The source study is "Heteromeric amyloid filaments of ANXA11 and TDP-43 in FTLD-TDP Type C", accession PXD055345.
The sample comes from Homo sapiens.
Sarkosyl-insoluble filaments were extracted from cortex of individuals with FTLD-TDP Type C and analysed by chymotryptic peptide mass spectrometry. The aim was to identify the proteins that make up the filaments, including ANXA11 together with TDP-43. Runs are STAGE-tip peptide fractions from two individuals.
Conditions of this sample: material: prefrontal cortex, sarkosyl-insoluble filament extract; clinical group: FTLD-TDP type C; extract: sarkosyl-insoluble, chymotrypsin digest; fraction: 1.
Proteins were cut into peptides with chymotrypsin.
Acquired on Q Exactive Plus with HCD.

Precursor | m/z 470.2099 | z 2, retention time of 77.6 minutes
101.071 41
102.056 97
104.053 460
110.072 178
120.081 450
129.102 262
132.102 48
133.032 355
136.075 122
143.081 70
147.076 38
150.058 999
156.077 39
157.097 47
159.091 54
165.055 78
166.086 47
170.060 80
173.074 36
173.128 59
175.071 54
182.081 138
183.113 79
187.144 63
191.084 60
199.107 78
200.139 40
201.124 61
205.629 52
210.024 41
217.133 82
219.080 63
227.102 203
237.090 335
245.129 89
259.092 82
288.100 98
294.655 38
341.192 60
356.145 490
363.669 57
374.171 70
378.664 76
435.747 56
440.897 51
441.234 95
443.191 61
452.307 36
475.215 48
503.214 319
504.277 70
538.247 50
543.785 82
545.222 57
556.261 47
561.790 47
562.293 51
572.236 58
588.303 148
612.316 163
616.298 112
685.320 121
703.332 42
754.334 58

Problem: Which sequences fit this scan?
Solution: FPEEISSM
Certainty: 0.99

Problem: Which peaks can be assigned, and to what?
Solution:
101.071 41 none
102.056 97 Imm-E
104.053 460 Imm-M
110.072 178 none
120.081 450 Imm-F
129.102 262 none
132.102 48 none
133.032 355 none
136.075 122 none
143.081 70 none
147.076 38 int. SS-CO
150.058 999 y_1
156.077 39 none
157.097 47 none
159.091 54 none
165.055 78 none
166.086 47 none
170.060 80 none
173.074 36 none
173.128 59 int. IS-CO
175.071 54 int. SS
182.081 138 none
183.113 79 int. IS-H2O
187.144 63 none
191.084 60 none
199.107 78 int. PE-CO
200.139 40 none
201.124 61 int. IS
205.629 52 none
210.024 41 none
217.133 82 a_2
219.080 63 y_2-H2O
227.102 203 int. PE
237.090 335 y_2
245.129 89 b_2
259.092 82 int. EE
288.100 98 none
294.655 38 none
341.192 60 none
356.145 490 int. PEE
363.669 57 none
374.171 70 b_3
378.664 76 none
435.747 56 none
440.897 51 none
441.234 95 none
443.191 61 none
452.307 36 none
475.215 48 a_4
503.214 319 b_4
504.277 70 none
538.247 50 none
543.785 82 none
545.222 57 none
556.261 47 int. PEEIS
561.790 47 none
562.293 51 none
572.236 58 none
588.303 148 a_5
612.316 163 none
616.298 112 b_5
685.320 121 b_6-H2O
703.332 42 b_6
754.334 58 none

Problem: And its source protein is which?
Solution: Heat shock-related 70 kDa protein 2 (HSPA2, P54652), residues 116 to 123.

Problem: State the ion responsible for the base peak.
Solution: The ion y_1 gives the peak at m/z 150.058; it corresponds to the last residue (M), charge 1+.

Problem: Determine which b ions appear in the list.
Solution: b2, b3, b4, b5 and b6.

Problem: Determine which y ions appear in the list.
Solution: y1 and y2.